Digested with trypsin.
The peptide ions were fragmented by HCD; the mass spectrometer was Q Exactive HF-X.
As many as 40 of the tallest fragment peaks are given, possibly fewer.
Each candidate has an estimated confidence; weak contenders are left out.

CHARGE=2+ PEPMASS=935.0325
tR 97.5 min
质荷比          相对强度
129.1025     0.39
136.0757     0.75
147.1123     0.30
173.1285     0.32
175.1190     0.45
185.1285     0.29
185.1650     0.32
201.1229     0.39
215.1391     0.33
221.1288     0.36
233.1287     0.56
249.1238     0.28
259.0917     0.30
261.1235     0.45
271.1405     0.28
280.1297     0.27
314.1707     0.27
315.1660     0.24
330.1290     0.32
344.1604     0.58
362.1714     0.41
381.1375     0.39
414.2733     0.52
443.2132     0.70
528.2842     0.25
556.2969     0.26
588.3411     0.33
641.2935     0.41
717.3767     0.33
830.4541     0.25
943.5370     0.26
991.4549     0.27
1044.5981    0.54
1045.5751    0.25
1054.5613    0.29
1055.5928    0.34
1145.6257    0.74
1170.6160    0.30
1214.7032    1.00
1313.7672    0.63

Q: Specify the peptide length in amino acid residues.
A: 17 residues long.

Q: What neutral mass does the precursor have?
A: That works out to 1868.050 Da: (m/z − 1.00728) × 2.

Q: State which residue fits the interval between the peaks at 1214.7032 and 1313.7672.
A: The residue matching the gap of 99.0640 is valine (V), residue mass 99.0684.

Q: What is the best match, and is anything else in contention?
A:
1. LAEEIVGLTLLEAQELK, almost certain, 99%

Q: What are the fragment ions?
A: 1214.7032 y11; 443.2132 b4; 1313.7672 y12; 1044.5981 y9; 129.1025 y1-H2O; 588.3411 y5; 717.3767 y6; 330.1290 int(AEE); 147.1123 y1; 185.1285 b2; 314.1707 b3; 943.5370 y8; 556.2969 b5; 830.4541 y7

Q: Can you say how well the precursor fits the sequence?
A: The expected m/z is 935.0326, making the error -0.1 ppm.

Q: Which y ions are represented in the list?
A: y1, y5, y6, y7, y8, y9, y11 and y12.

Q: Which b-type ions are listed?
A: b2, b3, b4 and b5.

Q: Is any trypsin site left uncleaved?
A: It has none.